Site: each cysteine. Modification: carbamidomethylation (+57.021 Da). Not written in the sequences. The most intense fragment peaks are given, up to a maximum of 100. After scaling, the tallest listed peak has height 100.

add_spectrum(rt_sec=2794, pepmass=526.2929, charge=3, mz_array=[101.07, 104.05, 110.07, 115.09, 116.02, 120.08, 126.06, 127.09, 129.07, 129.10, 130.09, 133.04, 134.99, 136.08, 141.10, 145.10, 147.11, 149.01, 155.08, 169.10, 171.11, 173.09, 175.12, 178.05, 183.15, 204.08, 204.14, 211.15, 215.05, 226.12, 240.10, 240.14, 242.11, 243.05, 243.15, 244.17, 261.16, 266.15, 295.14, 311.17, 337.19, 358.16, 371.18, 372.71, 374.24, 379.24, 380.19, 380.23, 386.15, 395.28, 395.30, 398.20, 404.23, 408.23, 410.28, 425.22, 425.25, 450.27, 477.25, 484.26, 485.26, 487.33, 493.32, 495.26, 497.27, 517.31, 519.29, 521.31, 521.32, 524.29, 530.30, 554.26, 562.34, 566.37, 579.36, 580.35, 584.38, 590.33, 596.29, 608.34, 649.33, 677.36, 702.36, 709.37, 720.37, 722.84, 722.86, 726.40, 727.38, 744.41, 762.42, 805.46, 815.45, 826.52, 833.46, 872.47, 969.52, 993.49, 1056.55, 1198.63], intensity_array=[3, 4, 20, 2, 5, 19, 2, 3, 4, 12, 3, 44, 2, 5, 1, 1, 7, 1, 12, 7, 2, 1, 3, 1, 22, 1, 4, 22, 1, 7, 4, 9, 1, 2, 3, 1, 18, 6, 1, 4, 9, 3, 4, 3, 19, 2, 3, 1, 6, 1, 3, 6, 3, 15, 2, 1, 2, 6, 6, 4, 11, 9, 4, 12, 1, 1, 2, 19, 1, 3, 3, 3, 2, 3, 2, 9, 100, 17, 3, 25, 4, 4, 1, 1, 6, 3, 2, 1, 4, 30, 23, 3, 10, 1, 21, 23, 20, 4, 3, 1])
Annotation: 101.07 [internal GA-CO], 127.09 [internal PG-CO], 129.07 [internal GA], 129.10 [y1-H2O], 130.09 [y1-NH3], 133.04 [immonium C(cam)], 141.10 [internal PA-CO], 147.11 [y1], 155.08 [internal PG], 169.10 [internal PA], 171.11 [internal LG], 183.15 [a2], 204.14 [y2], 211.15 [b2], 226.12 [internal PGA], 240.14 [internal PAA], 242.11 [internal SPG], 243.15 [y3-H2O], 244.17 [y5(2+)], 261.16 [y3], 266.15 [internal PPA], 311.17 [internal PAAA], 337.19 [internal PPAA], 371.18 [internal CPL], 372.71 [y7(2+)], 374.24 [y4], 379.24 [b4], 386.15 [internal PGAC], 398.20 [internal PAAAS], 408.23 [y8(2+)], 450.27 [b5], 484.26 [internal CPLL], 485.26 [y10(2+)], 487.33 [y5], 493.32 [a6], 495.26 [internal PPAAAS], 521.31 [b6], 580.35 [a7], 584.38 [y6], 590.33 [b7-H2O], 596.29 [internal PGACPL], 608.34 [b7], 727.38 [y7-NH3], 744.41 [y7], 762.42 [b9], 805.46 [a10], 815.45 [y8], 833.46 [b10], 872.47 [y9], 969.52 [y10], 993.49 [b11], 1056.55 [y11], 1198.63 [y13]
Assignment: LPPAAASPGACPLLGGK, secure, 99%
Mods: only the fixed ones
Monoisotopic mass: 1575.8443 Da
Error: +8.0 ppm
Intensity explained: 81%
Species: Homo sapiens
Measured neutral mass: 1575.857 Da

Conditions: organism=Homo sapiens. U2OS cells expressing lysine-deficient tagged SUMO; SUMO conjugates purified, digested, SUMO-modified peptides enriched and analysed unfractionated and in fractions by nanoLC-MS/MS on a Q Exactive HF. The sample: strain: U2OS; material: cells; method: Q Exactive HF; fraction: F3. Enzyme: trypsin. The fragmentation method was HCD.